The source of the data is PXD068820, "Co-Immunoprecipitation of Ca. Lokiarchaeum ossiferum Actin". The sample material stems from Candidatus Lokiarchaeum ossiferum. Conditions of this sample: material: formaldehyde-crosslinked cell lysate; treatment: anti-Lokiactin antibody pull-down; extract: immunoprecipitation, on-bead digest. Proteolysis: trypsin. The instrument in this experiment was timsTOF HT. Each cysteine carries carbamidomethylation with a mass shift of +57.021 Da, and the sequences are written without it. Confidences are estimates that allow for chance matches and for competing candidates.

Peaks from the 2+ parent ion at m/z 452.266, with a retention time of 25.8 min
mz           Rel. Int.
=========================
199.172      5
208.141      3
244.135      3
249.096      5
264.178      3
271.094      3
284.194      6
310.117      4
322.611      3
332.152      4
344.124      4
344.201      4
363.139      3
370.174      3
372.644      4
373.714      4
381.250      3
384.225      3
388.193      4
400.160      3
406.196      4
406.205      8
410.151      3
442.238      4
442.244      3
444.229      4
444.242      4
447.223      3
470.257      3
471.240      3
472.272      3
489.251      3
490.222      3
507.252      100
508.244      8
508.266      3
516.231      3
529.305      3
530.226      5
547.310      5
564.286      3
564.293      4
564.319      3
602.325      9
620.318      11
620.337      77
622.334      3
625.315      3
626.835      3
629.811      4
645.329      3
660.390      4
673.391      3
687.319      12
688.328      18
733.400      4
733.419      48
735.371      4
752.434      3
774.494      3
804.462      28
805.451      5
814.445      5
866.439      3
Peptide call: VAIITGSSR (near certain)
Modifications: none; Chemical formula: C38H70N12O13; Explained intensity: 56%; Backbone bonds with an ion: 5 of 8; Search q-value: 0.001; Taxon: Candidatus Lokiarchaeum; Neutral mass: 902.517 Da
Matched peaks: 406.205 [y(4)] | 507.252 [y(5)] | 620.337 [y(6)] | 733.419 [y(7)] | 804.462 [y(8)] | 284.194 [b(3)] | 332.152 [y(3)-NH3] | 388.193 [y(4)-H2O] | 490.222 [y(5)-NH3] | 602.325 [y(6)-H2O]